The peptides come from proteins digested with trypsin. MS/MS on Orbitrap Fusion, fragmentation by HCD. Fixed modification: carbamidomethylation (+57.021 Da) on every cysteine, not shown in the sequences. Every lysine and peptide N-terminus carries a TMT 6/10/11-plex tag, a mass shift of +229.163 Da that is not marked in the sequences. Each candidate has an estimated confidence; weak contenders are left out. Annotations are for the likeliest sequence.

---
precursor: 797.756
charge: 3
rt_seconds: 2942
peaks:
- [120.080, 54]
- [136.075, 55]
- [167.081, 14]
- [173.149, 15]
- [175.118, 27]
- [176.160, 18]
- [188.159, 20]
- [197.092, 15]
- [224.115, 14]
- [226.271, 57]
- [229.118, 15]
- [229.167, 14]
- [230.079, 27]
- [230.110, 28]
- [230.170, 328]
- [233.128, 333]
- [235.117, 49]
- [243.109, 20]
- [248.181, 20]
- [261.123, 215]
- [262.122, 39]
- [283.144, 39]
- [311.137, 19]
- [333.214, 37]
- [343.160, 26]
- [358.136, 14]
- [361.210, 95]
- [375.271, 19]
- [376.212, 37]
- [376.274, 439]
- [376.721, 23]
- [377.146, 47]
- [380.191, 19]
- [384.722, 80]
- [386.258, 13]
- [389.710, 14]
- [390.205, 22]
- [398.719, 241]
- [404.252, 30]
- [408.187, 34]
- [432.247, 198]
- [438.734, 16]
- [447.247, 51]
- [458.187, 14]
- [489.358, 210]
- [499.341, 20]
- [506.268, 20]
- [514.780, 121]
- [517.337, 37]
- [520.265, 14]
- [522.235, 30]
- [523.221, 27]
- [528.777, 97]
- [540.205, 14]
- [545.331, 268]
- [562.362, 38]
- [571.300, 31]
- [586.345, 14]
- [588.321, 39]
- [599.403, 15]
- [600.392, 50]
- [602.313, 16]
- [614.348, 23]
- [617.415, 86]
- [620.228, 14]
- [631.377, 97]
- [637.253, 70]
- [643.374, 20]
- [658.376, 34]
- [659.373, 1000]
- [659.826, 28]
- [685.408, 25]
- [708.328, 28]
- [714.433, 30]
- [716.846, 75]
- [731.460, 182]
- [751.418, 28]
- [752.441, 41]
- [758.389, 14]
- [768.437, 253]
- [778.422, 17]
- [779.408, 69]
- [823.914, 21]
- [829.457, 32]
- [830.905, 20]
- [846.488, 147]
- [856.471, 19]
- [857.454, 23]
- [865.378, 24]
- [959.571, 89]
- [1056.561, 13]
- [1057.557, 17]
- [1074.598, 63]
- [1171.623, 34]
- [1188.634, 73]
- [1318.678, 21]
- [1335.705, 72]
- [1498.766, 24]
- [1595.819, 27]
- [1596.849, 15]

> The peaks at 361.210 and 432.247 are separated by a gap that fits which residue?
Taking the difference yields 71.037, in agreement with alanine (A), residue mass 71.037.

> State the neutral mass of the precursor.
2390.246 Da [(m/z − 1.00728) × 3].

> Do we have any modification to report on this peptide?
Nope.

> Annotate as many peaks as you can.
376.274 [y1 +K]; 489.358 [y2 +I]; 617.415 [y3 +Q]; 731.460 [y4 +N]; 846.488 [y5 +D]; 959.571 [y6 +L]; 1074.598 [y7 +D]; 1188.634 [y8 +N]; 1335.705 [y9 +F]; 1498.766 [y10 +Y]; 1595.819 [y11 +P]; 361.210 [b1 +M]; 432.247 [b2 +A]; 545.331 [b3 +L]; 659.373 [b4 +N]; 398.719 [b5^2 +H]; 447.247 [b6^2 +P]; 528.777 [b7^2 +Y]; 602.313 [b8^2 +F]; 716.846 [b10^2 +ND]; 830.905 [b12^2 +LD]; 599.403 [y3-H2O]; 600.392 [y3-NH3]; 714.433 [y4-NH3]; 829.457 [y5-NH3]; 1171.623 [y8-NH3]; 1318.678 [y9-NH3]; 778.422 [b5-H2O]; 779.408 [b5-NH3]; 389.710 [b5-H2O^2]; 390.205 [b5-NH3^2]; 438.734 [b6-NH3^2]; 520.265 [b7-NH3^2]; 708.328 [b10-NH3^2]; 333.214 [a1]; 404.252 [a2]; 517.337 [a3]; 631.377 [a4]; 229.118 [int(DL)]; 230.079 [int(ND)]; 233.128 [int(PY-CO)]; 235.117 [int(HP)]; 243.109 [int(NQ)]; 261.123 [int(PY)]; 283.144 [int(YF-CO)]; 311.137 [int(YF)]; 343.160 [int(NDL)]; 358.136 [int(DNQ)]; 377.146 [int(FND)]; 458.187 [int(NDLD)]; 522.235 [int(PYFN)]; 540.205 [int(YFND)]; 120.080 [immonium F]; 136.075 [immonium Y]; 230.170 [whole tag]

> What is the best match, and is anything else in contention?
MALNHPYFNDLDNQIK
Match confidence: 99%

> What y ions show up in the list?
y1, y2, y3, y4, y5, y6, y7, y8, y9, y10 and y11.

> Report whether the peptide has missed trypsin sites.
Missed sites: 0.

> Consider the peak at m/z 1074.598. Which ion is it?
That peak, m/z 1074.598, is y7: the last 7 residues (DLDNQIK), charge 1+.

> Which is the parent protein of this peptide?
Cyclin-dependent kinase 1 (CDK1, P06493), residues 280 to 295.